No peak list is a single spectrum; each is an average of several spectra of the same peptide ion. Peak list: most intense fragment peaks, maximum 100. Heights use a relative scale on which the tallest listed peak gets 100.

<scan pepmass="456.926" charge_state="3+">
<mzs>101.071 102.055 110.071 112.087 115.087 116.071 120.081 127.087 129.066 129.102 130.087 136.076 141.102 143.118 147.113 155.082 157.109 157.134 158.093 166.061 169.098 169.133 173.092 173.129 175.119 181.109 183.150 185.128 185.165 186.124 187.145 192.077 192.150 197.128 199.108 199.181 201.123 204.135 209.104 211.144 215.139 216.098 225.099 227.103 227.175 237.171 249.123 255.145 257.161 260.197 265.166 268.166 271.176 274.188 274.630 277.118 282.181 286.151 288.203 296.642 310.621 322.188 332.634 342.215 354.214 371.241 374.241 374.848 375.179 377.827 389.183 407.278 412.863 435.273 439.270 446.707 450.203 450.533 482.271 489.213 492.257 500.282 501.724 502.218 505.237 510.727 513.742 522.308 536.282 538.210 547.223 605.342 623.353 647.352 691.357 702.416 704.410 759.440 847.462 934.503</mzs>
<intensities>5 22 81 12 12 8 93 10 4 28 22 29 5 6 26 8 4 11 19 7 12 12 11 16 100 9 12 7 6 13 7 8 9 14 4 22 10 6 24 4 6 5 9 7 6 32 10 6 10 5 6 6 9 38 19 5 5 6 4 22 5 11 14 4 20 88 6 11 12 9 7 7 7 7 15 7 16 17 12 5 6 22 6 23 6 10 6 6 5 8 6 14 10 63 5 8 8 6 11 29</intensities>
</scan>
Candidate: IIAHSTVFEPVR
Estimated confidence: secure
Other contenders: none close
Molecular formula: C63H101N17O17
Share of listed intensity explained: 59%
Cleavages seen: 10 of 11
Protein: Dipeptide-binding protein (dppA, P23847)
Taxon: Escherichia coli
Order not fixed by the main ion series: none
Fragment annotation:
  175.119 y1 +R
  274.188 y2 +V
  371.241 y3 +P
  186.124 y3++
  500.282 y4 +E
  647.352 y5 +F
  847.462 y7 +TV
  934.503 y8 +S
  536.282 y9++ +H
  227.175 b2 +II
  435.273 b4 +AH
  522.308 b5 +S
  623.353 b6 +T
  157.109 y1-H2O
  158.093 y1-NH3
  257.161 y2-NH3
  354.214 y3-NH3
  482.271 y4-H2O
  605.342 b6-H2O
  704.410 b7-H2O
  199.181 a2
  407.278 a4
  157.134 int(IA-CO)
  169.133 int(PV-CO)
  173.129 int(TV-CO)
  181.109 int(AH-CO)
  185.128 int(IA)
  197.128 int(PV)
  199.108 int(EP-CO)
  201.123 int(TV)
  209.104 int(AH)
  225.099 int(HS)
  227.103 int(EP)
  249.123 int(FE-CO)
  277.118 int(FE)
  322.188 int(IAH)
  102.055 imm(E)
  110.071 imm(H)
  112.087 imm(R-NH3)
  120.081 imm(F)

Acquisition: Source organism: Escherichia coli. Tandem mass spectra were obtained by HCD.